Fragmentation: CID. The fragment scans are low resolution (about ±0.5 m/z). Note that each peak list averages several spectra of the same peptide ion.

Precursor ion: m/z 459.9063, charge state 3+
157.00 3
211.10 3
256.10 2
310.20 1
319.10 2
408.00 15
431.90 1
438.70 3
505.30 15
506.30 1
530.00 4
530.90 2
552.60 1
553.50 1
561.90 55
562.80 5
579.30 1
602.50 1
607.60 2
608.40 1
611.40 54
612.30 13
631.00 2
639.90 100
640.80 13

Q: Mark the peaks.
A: 319.10 is y(3), 505.30 is y(9) 2+, 561.90 is y(10) 2+, 611.40 is y(11) 2+, 408.00 is y(11) 3+, 639.90 is y(12) 2+, 157.00 is b(2), 256.10 is b(3), 530.00 is b(10) 2+

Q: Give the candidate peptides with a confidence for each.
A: VGVIM[Oxidation]QDKGDTAK
Assignment confidence: 99%

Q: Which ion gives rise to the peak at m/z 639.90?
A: m/z 639.90 is assigned as y(12) 2+, that is, the last 12 residues (GVIMQDKGDTAK), charge 2+.

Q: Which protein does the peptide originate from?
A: Cell division coordinator CpoB (cpoB, P45955), residues 223 to 235.

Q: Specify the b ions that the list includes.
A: b2, b3 and b10.